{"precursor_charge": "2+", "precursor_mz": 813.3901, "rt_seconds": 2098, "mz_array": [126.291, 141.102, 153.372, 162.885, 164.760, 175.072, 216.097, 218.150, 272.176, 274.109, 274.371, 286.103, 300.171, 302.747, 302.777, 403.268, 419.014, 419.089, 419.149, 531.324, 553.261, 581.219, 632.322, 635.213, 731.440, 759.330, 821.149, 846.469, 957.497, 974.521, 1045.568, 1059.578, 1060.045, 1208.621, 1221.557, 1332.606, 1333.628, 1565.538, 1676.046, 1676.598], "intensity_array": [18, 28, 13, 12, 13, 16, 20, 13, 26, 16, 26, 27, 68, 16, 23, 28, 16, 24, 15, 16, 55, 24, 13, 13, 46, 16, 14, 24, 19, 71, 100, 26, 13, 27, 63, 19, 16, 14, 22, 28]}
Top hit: DSTNYAQDTVQK(+57.02)AK (90%)
Mods: carbamidomethylation on K12; Monoisotopic mass: 1624.7693 Da; Precursor error: -2.2 ppm; Share of listed intensity explained: 39%; Cleavages seen: 8 of 13; From protein: Protein Obscurin (Obsc, A8DYP0); Residues: 837-850; Organism: Drosophila melanogaster; Precursor neutral mass: 1624.766 Da; Residues the ladder does not order: D1-N4, T9-V10, A13-K14
Assigned peaks: a2 175.07, y2 218.15, b3-H2O 286.10, y3 403.27, y4 531.32, b5 581.22, y6 731.44, y7 846.47, y8-NH3 957.50, y8 974.52, y9 1045.57, y10 1208.62

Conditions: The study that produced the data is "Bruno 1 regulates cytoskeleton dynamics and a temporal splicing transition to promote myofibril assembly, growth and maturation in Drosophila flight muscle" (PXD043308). Organism of origin: Drosophila melanogaster. Experimental condition: material: flight muscle. Digestion enzyme: trypsin. Instrument used: Q Exactive HF. Fragmentation used: HCD.